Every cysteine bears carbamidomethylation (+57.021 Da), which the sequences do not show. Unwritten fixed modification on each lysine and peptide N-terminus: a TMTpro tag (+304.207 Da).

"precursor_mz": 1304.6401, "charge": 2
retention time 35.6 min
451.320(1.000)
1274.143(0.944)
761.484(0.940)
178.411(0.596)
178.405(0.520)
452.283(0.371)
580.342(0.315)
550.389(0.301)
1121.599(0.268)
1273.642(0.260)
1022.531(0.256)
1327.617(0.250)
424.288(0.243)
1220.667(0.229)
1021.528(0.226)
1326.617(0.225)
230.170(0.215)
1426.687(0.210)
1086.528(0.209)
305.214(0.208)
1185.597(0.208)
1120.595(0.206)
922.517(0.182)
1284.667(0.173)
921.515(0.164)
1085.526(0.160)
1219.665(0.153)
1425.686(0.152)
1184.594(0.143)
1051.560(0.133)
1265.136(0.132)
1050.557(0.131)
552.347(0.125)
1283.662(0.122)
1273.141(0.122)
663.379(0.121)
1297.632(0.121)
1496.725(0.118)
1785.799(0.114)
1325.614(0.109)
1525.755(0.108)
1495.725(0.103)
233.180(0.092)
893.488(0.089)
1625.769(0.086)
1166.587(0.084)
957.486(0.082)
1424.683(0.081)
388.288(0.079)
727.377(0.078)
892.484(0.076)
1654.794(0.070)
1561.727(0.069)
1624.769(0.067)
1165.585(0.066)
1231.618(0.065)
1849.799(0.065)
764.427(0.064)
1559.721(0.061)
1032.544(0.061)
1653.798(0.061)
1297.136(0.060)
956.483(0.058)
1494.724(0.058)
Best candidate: FQM[Oxidation]TQEVVCDECPNVK (confidence 0.99)
Mods: oxidation on M3
Molecular formula: C98[13C]14H180N24[15N]4O36S3
Backbone bonds with an ion: 13 of 15
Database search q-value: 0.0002
Protein match: DnaJ homolog subfamily B member 11 (DNAJB11, Q9UBS4)
Protein positions: 185-200
Protein's organism: Homo sapiens
Precursor neutral mass: 2607.266 Da
Residues the ladder does not order: T4-Q5, P13-N14
Identified fragments: 451.320: y1; 550.389: y2; 761.484: y4; 921.515: y5; 1050.557: y6; 1165.585: y7; 1325.614: y8; 1424.683: y9; 452.283: b1; 580.342: b2; 727.377: b3; 956.483: b5; 1085.526: b6; 1184.594: b7; 1283.662: b8; 1032.544: y6-H2O; 663.379: b3-CH4SO; 764.427: b4-CH4SO; 892.484: b5-CH4SO; 1021.528: b6-CH4SO; 1120.595: b7-CH4SO; 1166.587: b7-H2O; 1219.665: b8-CH4SO; 1425.686: b9-H2O; 1494.724: b10-CH4SO; 424.288: a1; 552.347: a2; 305.214: tag ion; 922.517: y5 M+1; 1022.531: b6-CH4SO M+1; 1051.560: y6 M+1; 1086.528: b6 M+1; 1121.599: b7-CH4SO M+1; 1185.597: b7 M+1; 1220.667: b8-CH4SO M+1; 1284.667: b8 M+1; 1426.687: b9-H2O M+1; 1495.725: b10-CH4SO M+1; 1496.725: b10-CH4SO M+2

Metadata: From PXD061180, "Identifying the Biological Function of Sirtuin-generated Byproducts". The biological material was derived from Homo sapiens. Conditions of this sample: strain: HCT116; material: cell lysate; extract: soluble fraction after 48-58 °C heat gradient; multiplexed treatments: water control, O-acetyl-ADP-ribose, ADP-ribose, nicotinamide, NAD, AMP (1 mM each). Protease: trypsin. Setup: Orbitrap Fusion Lumos, HCD.